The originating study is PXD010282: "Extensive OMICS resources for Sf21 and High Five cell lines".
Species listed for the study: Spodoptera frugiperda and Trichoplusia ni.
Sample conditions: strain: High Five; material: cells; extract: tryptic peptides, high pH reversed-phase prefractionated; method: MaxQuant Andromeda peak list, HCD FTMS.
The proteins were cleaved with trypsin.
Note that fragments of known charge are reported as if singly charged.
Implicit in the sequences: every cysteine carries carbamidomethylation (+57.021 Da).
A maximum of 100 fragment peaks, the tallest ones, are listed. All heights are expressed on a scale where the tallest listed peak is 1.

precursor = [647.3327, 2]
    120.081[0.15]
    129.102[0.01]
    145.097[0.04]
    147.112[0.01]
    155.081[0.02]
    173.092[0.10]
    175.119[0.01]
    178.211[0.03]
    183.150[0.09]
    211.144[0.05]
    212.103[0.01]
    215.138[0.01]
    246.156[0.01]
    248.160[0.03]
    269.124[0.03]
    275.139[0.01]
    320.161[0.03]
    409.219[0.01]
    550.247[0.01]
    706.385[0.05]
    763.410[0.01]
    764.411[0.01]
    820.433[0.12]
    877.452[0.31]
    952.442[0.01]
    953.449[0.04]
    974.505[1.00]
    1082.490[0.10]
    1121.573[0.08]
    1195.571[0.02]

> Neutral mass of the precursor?
1292.651 Da, calculated as (m/z − 1.00728) × 2.

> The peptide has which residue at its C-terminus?
Arginine (R).

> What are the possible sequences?
TAFPGGGPTVYAR
Estimated probability: 0.99

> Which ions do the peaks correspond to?
175.119: y1, 246.156: y2, 409.219: y3, 706.385: y6, 763.410: y7, 820.433: y8, 877.452: y9, 974.505: y10, 1121.573: y11, 173.092: b2, 320.161: b3, 155.081: b2-H2O, 145.097: a2, 212.103: int. PGG, 269.124: int. PGGG, 120.081: immonium F

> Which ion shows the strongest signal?
m/z 974.505 corresponds to y10, i.e. the last 10 residues (PGGGPTVYAR), charge 1+.

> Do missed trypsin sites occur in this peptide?
No missed sites.